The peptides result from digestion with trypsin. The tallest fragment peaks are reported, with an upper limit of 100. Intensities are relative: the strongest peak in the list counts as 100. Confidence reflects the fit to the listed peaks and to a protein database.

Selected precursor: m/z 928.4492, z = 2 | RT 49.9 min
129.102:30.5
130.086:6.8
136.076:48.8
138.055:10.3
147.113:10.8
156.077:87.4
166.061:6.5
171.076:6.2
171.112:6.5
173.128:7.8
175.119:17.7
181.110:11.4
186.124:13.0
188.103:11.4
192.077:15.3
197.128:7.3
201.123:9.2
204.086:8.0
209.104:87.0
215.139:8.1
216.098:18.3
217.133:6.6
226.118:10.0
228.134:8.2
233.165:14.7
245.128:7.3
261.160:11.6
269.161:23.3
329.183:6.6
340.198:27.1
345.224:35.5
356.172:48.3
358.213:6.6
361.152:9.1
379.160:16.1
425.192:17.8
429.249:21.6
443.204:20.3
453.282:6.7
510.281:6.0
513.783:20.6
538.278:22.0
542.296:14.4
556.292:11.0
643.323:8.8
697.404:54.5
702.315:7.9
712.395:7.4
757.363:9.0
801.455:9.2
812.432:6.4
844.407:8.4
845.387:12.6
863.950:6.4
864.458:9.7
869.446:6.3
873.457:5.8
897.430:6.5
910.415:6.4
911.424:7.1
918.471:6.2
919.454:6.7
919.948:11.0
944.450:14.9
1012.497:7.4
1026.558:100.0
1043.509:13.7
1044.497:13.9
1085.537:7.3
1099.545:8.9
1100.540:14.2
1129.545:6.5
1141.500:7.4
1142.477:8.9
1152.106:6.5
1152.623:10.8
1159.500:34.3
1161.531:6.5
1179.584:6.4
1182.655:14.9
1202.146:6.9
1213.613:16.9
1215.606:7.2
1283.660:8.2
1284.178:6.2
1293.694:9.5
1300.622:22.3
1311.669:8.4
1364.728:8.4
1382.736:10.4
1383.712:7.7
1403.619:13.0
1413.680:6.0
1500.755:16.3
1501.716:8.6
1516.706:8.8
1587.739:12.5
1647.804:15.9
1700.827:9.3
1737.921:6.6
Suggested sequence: AHFSISNSAEDPFIAIH - very high
Modifications: none
Precursor mass error: -3.3 ppm
Intensity explained: 47%
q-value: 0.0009
Peptide ends: one end was not made by the enzyme
Order taken from the database: A1-H2, S8-E10, P12-F13
Fragment ions:
156.077 y1
209.104 b2
697.404 y6
356.172 b3
1159.500 b11
340.198 y3
269.161 y2
1300.622 y12
538.278 b5-H2O
429.249 PFIA internal
443.204 b4
425.192 b4-H2O
1647.804 y15
233.165 FI-CO internal
1403.619 b13
1587.739 b15
261.160 FI internal
181.110 a2
556.292 b5
919.948 parent-H2O++ isotope
1700.827 b16
201.123 SI internal
757.363 b7
1099.545 y10
1142.477 b11-NH3
643.323 b6
1516.706 b14
702.315 b13++
173.128 SI-CO internal
1141.500 b11-H2O
245.128 PF internal
453.282 y4
919.454 parent-H2O++
217.133 PF-CO internal
358.213 PFI internal
897.430 b9-H2O
812.432 y7